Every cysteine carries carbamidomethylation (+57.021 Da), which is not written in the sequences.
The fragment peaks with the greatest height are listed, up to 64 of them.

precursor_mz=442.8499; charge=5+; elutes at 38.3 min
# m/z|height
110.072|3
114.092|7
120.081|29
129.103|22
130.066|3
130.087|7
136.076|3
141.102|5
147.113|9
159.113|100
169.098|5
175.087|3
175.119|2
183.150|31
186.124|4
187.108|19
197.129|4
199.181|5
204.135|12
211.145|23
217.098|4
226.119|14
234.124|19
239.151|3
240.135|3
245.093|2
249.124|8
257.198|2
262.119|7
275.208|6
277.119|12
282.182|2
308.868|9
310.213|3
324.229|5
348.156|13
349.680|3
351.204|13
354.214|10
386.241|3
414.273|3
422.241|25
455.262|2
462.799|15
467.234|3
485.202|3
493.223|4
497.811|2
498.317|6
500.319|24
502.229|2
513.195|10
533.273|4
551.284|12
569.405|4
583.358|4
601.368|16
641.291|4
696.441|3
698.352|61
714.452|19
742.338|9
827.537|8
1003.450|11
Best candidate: NFTKPQDGDVIAPLITPQKK
Match probability: 0.99
PTMs: none
Molecular formula: C100H164N26O30
Monoisotopic mass: 2209.2107 Da
Precursor error: +1.1 ppm
Protein: Deoxynucleoside triphosphate triphosphohydrolase SAMHD1 (SAMHD1, Q9Y3Z3)
Position in protein: 577-596
Taxon: Homo sapiens
Neutral mass: 2209.213 Da
Residues whose order the peaks leave open: N1-F2, T3-D9, V10-I11, P17-Q18
Assignments:
147.113: y(1)
275.208: y(2)
500.319: y(4)
601.368: y(5)
714.452: y(6)
827.537: y(7)
414.273: y(7)++
462.799: y(8)++
308.868: y(8)+++
498.317: y(9)++
262.119: b(2)
1003.450: b(9)
502.229: b(9)++
129.103: y(1)-H2O
130.087: y(1)-NH3
257.198: y(2)-H2O
386.241: y(3)-NH3
583.358: y(5)-H2O
696.441: y(6)-H2O
245.093: b(2)-NH3
493.223: b(9)-H2O++
234.124: a(2)
282.182: internal IAP
324.229: internal PLI
354.214: internal KPQ
455.262: internal TKPQ
513.195: internal PQDGD
120.081: immonium F

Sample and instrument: The sample was taken from Homo sapiens. Digestion of the proteins employed trypsin. For these spectra the fragmentation method was HCD.